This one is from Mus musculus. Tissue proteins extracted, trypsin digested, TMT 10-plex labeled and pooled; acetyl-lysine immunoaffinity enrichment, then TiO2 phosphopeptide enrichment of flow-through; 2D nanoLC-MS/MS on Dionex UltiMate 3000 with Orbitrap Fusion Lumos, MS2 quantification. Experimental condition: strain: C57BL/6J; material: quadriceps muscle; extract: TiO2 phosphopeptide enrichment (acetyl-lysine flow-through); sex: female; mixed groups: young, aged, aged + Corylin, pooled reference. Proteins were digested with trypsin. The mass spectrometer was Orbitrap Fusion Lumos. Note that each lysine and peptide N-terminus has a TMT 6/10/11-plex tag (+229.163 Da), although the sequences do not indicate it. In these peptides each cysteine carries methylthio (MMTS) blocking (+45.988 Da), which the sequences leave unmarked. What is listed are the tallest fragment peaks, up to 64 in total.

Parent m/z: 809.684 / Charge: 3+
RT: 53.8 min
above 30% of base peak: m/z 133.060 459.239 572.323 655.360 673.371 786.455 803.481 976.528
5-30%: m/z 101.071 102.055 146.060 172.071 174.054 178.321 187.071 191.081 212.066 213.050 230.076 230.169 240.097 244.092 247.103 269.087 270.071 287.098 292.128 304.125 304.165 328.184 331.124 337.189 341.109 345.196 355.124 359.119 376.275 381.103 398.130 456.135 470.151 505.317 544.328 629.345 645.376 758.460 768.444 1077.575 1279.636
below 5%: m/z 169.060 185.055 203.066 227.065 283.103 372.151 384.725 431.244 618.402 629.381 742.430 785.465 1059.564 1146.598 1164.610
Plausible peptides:
1. DNLTLW[+3.9949]TSDQQDDDGGEGNN 90%
Explained intensity: 68%; Backbone bonds with an ion: 12 of 19; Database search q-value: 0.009; Order not fixed by the main ion series: Q10-E17
Marked peaks: 101.071 immonium Q; 102.055 immonium E; 133.060 y(1); 169.060 GE-18 internal; 172.071 GN internal; 185.055 SD-18 internal; 187.071 GE internal; 203.066 SD internal; 230.076 y(2)-17; 230.169 intact tag; 244.092 DQ internal; 247.103 y(2); 287.098 y(3)-17; 292.128 W[+3.9949]T internal; 304.125 y(3); 304.165 LW[+3.9949] internal; 331.124 SDQ internal; 345.196 b(1); 359.119 QDD internal; 372.151 DQQ internal; 431.244 a(2); 459.239 b(2); 544.328 a(3); 572.323 b(3); 645.376 a(4); 655.360 b(4)-18; 673.371 b(4); 758.460 a(5); 768.444 b(5)-18; 786.455 b(5); 976.528 b(6); 1059.564 b(7)-18; 1077.575 b(7); 1146.598 b(8)-18; 1164.610 b(8); 1279.636 b(9)